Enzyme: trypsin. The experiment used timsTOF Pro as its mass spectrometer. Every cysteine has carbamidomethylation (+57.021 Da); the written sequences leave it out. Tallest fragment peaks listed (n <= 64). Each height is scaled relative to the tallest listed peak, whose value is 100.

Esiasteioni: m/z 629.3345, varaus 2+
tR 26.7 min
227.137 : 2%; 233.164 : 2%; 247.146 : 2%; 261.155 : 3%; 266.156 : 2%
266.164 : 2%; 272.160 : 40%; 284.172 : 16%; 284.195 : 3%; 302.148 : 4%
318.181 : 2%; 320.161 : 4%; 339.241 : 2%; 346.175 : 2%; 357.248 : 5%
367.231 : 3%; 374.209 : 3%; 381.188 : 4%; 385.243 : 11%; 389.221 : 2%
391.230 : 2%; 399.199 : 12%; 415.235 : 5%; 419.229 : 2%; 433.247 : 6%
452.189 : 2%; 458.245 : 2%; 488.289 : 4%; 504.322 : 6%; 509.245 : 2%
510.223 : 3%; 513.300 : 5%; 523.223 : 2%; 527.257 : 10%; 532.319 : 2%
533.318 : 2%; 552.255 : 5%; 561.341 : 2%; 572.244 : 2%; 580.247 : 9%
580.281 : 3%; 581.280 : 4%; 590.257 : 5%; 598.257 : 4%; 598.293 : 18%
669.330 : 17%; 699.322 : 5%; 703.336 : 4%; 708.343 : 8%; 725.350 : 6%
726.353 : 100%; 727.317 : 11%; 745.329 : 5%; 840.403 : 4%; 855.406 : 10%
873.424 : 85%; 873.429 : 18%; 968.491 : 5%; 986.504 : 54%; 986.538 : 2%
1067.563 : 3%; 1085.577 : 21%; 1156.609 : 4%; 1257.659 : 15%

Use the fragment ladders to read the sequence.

The neutral mass calculated from the precursor m/z 629.3345 and charge 2+ is 1256.654 Da.

y series (read from the C-terminus; start 19.018, water plus a proton):
y2 284.172: +265.154 = possibly H + K (order not shown)
y3 399.199: +115.027 = D
y4 527.257: +128.058 = Q
y5 598.293: +71.036 = A
y6 669.330: +71.037 = A
y7 726.353: +57.023 = G
y8 873.424: +147.071 = F
y9 986.504: +113.080 = L/I
y10 1085.577: +99.073 = V
y11 1156.609: +71.032 = A
Final y -> MH+: 101.05 = T

b ladder from the N-terminus, baseline proton = 1.007:
b ion 272.160: +271.153 = a gap (residues unknown)
b ion 385.243: +113.083 = L/I
b ion 532.319: +147.076 = F

From these steps alone: TAVLFGAAQD[265.154]. Mass does not tell L from I, so L stands for either.

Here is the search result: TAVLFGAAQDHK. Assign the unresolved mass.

265.154: HK, 265.154 by calculation
Calculated mass 1256.651 Da; observed 1256.654 Da.

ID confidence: secure, 99%
Marked peaks: {"y2": 284.172, "y3": 399.199, "y4": 527.257, "y5": 598.293, "y6": 669.330, "y7": 726.353, "y8": 873.424, "y9": 986.504, "y10": 1085.577, "y11": 1156.609, "b3": 272.160, "b4": 385.243, "b5": 532.319, "y3-H2O": 381.188, "y4-H2O": 509.245, "y5-H2O": 580.281, "y7-H2O": 708.343, "y8-H2O": 855.406, "y9-H2O": 968.491, "y10-H2O": 1067.563, "b4-H2O": 367.231, "a4": 357.248, "a5": 504.322, "parent": 1257.659, "internal AVL": 284.195, "internal LFG": 318.181, "internal LFGA": 389.221, "internal AQDH": 452.189}